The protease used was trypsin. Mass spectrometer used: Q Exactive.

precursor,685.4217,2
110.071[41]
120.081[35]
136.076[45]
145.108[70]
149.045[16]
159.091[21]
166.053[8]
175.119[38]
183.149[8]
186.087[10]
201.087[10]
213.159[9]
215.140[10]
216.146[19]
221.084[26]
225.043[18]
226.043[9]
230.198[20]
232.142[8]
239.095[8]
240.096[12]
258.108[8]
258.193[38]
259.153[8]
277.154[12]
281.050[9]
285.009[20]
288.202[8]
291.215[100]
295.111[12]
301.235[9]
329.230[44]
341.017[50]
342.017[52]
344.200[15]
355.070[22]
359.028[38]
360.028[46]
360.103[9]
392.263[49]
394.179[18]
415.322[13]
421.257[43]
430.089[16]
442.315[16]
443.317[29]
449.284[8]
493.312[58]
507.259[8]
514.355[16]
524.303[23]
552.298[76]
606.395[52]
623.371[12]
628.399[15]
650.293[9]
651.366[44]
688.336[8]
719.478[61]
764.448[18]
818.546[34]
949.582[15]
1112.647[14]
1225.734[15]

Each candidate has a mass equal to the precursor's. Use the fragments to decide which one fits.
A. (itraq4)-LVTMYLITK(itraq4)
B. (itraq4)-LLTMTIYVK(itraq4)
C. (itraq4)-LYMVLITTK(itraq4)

Final answer: C, (itraq4)-LYMVLITTK(itraq4). Matched ions (b and y): 4 for A, 3 for B and 13 for C.

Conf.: very high
What each peak is: 136.08 (imm(Y)), 145.11 (cleaved tag), 213.16 (VL internal), 215.14 (IT internal), 230.20 (a1), 258.19 (b1), 291.22 (y1), 295.11 (YM internal), 344.20 (MVL internal), 392.26 (y2), 394.18 (YMV internal), 421.26 (b2), 493.31 (y3), 524.30 (a3), 552.30 (b3), 606.40 (y4), 623.37 (a4), 651.37 (b4), 719.48 (y5), 764.45 (b5), 818.55 (y6), 949.58 (y7), 1112.65 (y8)